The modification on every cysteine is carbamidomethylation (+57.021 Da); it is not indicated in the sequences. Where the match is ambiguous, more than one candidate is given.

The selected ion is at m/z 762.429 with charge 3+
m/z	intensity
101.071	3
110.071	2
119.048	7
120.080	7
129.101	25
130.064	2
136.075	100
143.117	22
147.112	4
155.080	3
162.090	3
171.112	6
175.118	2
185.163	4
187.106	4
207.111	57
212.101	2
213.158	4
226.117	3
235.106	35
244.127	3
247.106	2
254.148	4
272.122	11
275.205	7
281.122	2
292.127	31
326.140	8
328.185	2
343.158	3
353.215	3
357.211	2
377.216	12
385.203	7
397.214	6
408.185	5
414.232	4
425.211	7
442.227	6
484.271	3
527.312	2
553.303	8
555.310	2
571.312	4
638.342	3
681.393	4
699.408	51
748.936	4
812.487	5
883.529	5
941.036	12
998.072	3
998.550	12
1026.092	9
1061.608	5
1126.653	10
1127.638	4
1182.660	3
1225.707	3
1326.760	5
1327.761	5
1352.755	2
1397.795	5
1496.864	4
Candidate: YAGIGDVIVATVKDAIPGGNVKK, probability 0.99
Modifications: none; Theoretical neutral mass: 2284.2791 Da; Share of listed intensity explained: 83%; Cleavages seen: 15 of 22; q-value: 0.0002; Source protein: Large ribosomal subunit protein uL14 (rplN, Q9L0D0); Organism: Streptomyces coelicolor; Neutral mass: 2284.265 Da; Residues the ladder does not order: G5-I8, P17-V21
Peak labels: imm Y = 136.075; a2 = 207.111; y7 = 699.408; b2 = 235.106; b3 = 292.127; y1-H2O = 129.101; int(GI-CO) = 143.117; y19++ = 941.036; y10 = 998.550; int(GDV) = 272.122; y11 = 1126.653; y21++ = 1026.092; int(PGGNVK) = 553.303; int(PGGN) = 326.140; y2 = 275.205; int(PGGNV) = 425.211; int(IGDV) = 385.203; int(GI) = 171.112; y14 = 1397.795; y13 iso1 = 1327.761; y22++ = 1061.608; y8 = 812.487; y9 = 883.529; y13 = 1326.760; int(VI-CO) = 185.163; int(VI) = 213.158; int(VKDA) = 414.232; y1 = 147.112; y15++ = 748.936; y15 = 1496.864; int(PG) = 155.080; int(GIGD) = 343.158; y12 = 1225.707; int(KD) = 244.127; int(PGG) = 212.101; y11-NH3++ = 555.310; int(DVI) = 328.185

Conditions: Species of origin: Streptomyces coelicolor A3(2). Experimental condition: strain: A3(2); material: 70S ribosome fraction; genotype: wild type; treatment: untreated. Proteins were cut into peptides with trypsin. Spectra were recorded on Q Exactive using HCD fragmentation.